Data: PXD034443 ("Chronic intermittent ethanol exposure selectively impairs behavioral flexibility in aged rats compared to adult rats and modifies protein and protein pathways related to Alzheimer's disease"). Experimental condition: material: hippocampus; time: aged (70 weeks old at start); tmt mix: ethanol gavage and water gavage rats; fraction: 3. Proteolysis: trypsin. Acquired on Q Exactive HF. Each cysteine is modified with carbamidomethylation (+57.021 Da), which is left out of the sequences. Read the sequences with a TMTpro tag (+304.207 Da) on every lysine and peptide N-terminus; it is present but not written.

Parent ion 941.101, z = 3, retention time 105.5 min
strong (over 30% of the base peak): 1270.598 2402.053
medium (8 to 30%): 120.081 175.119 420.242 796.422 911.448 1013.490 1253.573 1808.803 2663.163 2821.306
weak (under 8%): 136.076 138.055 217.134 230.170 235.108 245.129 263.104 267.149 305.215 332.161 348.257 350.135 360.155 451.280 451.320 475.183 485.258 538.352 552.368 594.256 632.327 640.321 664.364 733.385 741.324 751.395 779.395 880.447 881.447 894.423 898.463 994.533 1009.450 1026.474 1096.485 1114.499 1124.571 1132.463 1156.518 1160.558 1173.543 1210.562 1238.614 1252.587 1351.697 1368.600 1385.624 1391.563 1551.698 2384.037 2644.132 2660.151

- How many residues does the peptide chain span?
  20 residues in total.

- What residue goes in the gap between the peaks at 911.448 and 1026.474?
  Gap of 115.026 observed, consistent with residue mass 115.027 for aspartate (D).

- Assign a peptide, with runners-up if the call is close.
  DPFSFDFFEDPFDDFFGNRR (0.99)

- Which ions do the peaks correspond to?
  1270.598: y10; 2402.053: y19; 796.422: y6; 911.448: y7; 120.081: Imm-F; 420.242: b1; 1253.573: y10-NH3; 1013.490: b6; 1808.803: y14; 175.119: y1; 1551.698: b10; 664.364: b3; 751.395: b4; 1009.450: y8-NH3; 594.256: int PFSFD; 894.423: y7-NH3; 2384.037: y19-H2O; 1160.558: b7; 217.134: int PF-CO; 779.395: y6-NH3; 733.385: b4-H2O; 1156.518: y9-NH3; 1385.624: y11; 475.183: int DPFD; 305.215: cleaved tag; 632.327: y5-NH3; 485.258: y4-NH3; 880.447: b5-H2O; 1252.587: y10-H2O; 245.129: int PF; 360.155: int DPF; 1026.474: y8; 350.135: int SFD; 263.104: int FD; 1368.600: y11-NH3; 741.324: int PFSFDF; 235.108: int FS; 332.161: int PFS; 1173.543: y9; 898.463: b5